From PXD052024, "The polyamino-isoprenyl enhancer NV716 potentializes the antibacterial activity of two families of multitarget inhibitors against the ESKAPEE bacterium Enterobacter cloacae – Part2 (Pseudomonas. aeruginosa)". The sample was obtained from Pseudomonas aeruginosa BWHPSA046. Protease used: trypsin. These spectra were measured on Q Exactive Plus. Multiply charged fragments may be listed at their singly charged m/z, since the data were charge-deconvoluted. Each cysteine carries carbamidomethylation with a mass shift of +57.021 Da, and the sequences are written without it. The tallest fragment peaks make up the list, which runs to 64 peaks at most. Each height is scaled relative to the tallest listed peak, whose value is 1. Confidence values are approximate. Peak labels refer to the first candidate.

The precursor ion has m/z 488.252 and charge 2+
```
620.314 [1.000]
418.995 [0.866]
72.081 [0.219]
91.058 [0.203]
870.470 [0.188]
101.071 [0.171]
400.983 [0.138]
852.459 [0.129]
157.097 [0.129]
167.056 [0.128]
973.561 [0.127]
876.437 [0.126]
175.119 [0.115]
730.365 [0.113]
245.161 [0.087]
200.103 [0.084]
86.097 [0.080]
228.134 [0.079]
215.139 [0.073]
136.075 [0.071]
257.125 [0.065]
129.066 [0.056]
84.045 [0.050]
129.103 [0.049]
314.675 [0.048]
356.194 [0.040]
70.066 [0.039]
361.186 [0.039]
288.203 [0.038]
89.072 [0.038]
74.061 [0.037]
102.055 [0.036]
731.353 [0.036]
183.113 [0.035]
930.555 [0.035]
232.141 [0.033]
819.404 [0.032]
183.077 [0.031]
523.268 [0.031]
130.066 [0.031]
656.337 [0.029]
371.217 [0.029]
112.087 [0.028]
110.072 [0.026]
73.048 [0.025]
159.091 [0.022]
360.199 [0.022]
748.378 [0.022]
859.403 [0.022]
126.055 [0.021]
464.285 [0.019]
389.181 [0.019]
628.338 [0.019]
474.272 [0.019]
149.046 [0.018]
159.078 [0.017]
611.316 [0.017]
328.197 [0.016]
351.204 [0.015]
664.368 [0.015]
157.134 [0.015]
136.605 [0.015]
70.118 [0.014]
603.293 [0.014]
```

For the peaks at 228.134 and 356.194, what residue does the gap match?
The spacing of 128.060 matches glutamine (Q), whose residue mass is 128.059.

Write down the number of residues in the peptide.
Number of residues: 9.

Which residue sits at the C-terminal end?
Arginine, written R.

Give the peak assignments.
70.066 (imm. P); 72.081 (imm. V); 84.045 (imm. Q-NH3); 101.071 (imm. Q); 112.087 (imm. R-NH3); 129.103 (a2); 136.075 (imm. Y); 157.097 (b2); 175.119 (y1); 228.134 (b3); 232.141 (y2); 257.125 (internal-GAQ); 328.197 (a4); 356.194 (b4); 360.199 (y3); 389.181 (internal-QPY); 523.268 (y4); 603.293 (y5-NH3); 620.314 (y5); 731.353 (y6-NH3); 748.378 (y6); 819.404 (y7); 859.403 (y8-NH3); 876.437 (y8)

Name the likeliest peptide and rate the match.
VGAQPYQGR
Chance of being right: 99%

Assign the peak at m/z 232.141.
The signal at m/z 232.141 corresponds to y2, namely the last 2 residues (GR), charge 1+.

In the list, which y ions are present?
y1, y2, y3, y4, y5, y6, y7 and y8.

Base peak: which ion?
m/z 620.314 corresponds to y5, i.e. the last 5 residues (PYQGR), charge 1+.

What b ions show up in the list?
b2, b3 and b4.